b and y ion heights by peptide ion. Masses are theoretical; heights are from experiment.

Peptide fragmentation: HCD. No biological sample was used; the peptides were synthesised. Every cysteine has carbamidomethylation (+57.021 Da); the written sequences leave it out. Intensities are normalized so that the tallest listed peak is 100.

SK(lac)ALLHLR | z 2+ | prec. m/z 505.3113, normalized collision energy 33
175.119 = 14 y1,
269.677 = 1 y4(2+),
288.155 = 27 b2,
288.203 = 8 y2,
326.219 = 1 y5(2+),
359.193 = 30 b3,
361.737 = 3 y6(2+),
425.262 = 21 y3,
461.795 = 8 y7(2+),
472.277 = 4 b4,
538.346 = 28 y4,
585.361 = 1 b5,
651.430 = 32 y5,
722.467 = 100 y6,
835.504 = 1 b7,
922.583 = 2 y7

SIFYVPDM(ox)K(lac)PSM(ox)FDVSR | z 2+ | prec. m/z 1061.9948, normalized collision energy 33
175.119 = 17 y1,
201.123 = 43 b2,
262.151 = 8 y2,
348.192 = 100 b3,
361.219 = 19 y3,
476.246 = 4 y4,
511.255 = 22 b4,
623.315 = 5 y5,
757.337 = 27 y12(2+),
806.871 = 4 y13(2+),
954.435 = 49 y8,
969.439 = 3 b8,
1154.551 = 6 y9,
1301.586 = 6 y10,
1513.666 = 45 y12

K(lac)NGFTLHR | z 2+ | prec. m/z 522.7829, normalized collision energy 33
175.119 = 100 y1,
312.178 = 29 y2,
315.166 = 29 b2,
372.188 = 18 b3,
425.262 = 12 y3,
526.310 = 31 y4,
673.378 = 16 y5,
730.399 = 60 y6,
844.442 = 42 y7

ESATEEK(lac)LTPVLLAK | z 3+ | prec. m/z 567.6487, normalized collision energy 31
147.113 = 34 y1,
166.121 = 2 y3(2+),
217.082 = 13 b2,
218.150 = 17 y2,
320.723 = 20 y6(2+),
331.234 = 11 y3,
371.247 = 9 y7(2+),
389.167 = 3 b4,
424.188 = 16 b7(2+),
444.318 = 36 y4,
518.209 = 6 b5,
531.253 = 1 b9(2+),
543.386 = 10 y5,
640.439 = 100 y6,
647.252 = 8 b6,
741.487 = 30 y7,
847.368 = 4 b7,
854.571 = 21 y8,
960.452 = 2 b8,
1061.500 = 2 b9

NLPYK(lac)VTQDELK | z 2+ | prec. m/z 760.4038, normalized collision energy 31
147.113 = 24 y1,
228.134 = 29 b2,
260.197 = 21 y2,
325.187 = 13 b3,
389.239 = 8 y3,
488.250 = 1 b4,
504.266 = 10 y4,
516.782 = 4 y8(2+),
566.288 = 1 b9(2+),
598.314 = 8 y9(2+),
632.325 = 9 y5,
646.840 = 100 y10(2+),
688.366 = 2 b5,
703.382 = 4 y11(2+),
733.373 = 54 y6,
787.435 = 3 b6,
832.441 = 54 y7,
1016.541 = 1 b8,
1032.557 = 44 y8,
1195.620 = 23 y9,
1292.673 = 62 y10

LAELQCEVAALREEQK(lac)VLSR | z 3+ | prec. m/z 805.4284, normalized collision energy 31
175.119 = 30 y1,
185.128 = 100 b2,
314.171 = 72 b3,
375.235 = 5 y3,
427.255 = 9 b4,
474.303 = 8 y4,
555.314 = 5 b5,
608.836 = 6 y9(2+),
665.378 = 9 y10(2+),
674.420 = 3 y5,
677.861 = 1 b12(2+),
700.896 = 14 y11(2+),
736.415 = 37 y12(2+),
785.949 = 39 y13(2+),
802.478 = 4 y6,
844.387 = 12 b7,
850.471 = 53 y14(2+),
870.933 = 1 b15(2+),
930.486 = 1 y15(2+),
1060.563 = 3 y8,
1151.097 = 5 y19(2+)

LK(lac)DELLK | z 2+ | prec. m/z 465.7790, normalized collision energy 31
147.113 = 85 y1,
260.197 = 31 y2,
309.179 = 1 y5(2+),
314.207 = 34 b2,
373.281 = 22 y3,
409.237 = 15 y6(2+),
429.234 = 24 b3,
502.324 = 22 y4,
558.277 = 29 b4,
617.350 = 100 y5,
671.361 = 18 b5,
784.445 = 3 b6,
817.467 = 93 y6

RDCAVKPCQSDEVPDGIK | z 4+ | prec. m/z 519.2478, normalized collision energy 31
147.113 = 20 y1,
159.113 = 3 y3(2+),
216.587 = 2 b3(2+),
244.127 = 3 b6(3+),
252.105 = 1 b4(2+),
260.197 = 3 y2,
265.153 = 38 y5(2+),
272.135 = 6 b2,
301.639 = 1 b5(2+),
317.218 = 15 y3,
379.208 = 3 y7(2+),
432.166 = 7 b3,
432.245 = 10 y4,
480.238 = 9 y9(2+),
494.229 = 5 b8(2+),
503.203 = 7 b4,
529.298 = 100 y5,
558.258 = 2 b9(2+),
601.774 = 9 b10(2+),
602.271 = 31 b5,
628.366 = 14 y6,
659.287 = 32 b11(2+),
672.809 = 1 y12(2+),
723.809 = 20 b12(2+),
730.366 = 7 b6,
736.856 = 1 y13(2+),
757.409 = 8 y7,
773.343 = 8 b13(2+),
872.436 = 1 y8,
959.468 = 6 y9

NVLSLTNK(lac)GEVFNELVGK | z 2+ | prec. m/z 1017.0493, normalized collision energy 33
147.113 = 30 y1,
204.134 = 50 y2,
214.119 = 100 b2,
303.203 = 30 y3,
327.203 = 45 b3,
414.235 = 21 b4,
416.287 = 21 y4,
545.329 = 5 y5,
628.366 = 5 b6,
659.372 = 19 y6,
806.441 = 23 y7,
905.509 = 17 y8,
1091.573 = 52 y10,
1291.689 = 21 y11,
1405.732 = 14 y12,
1506.780 = 25 y13,
1619.864 = 9 y14,
1706.896 = 10 y15

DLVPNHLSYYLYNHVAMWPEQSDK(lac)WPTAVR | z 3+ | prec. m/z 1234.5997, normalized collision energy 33
175.119 = 30 y1,
229.118 = 80 b2,
345.224 = 9 y3,
543.325 = 52 y5,
676.341 = 10 b6,
729.404 = 10 y6,
743.370 = 9 y12(2+),
836.410 = 11 y13(2+),
929.520 = 32 y7,
950.473 = 11 b16(2+),
1131.579 = 15 y9,
1259.638 = 12 y10,
1315.668 = 12 b11,
1485.733 = 100 y12,
1592.774 = 15 b13,
1671.812 = 23 y13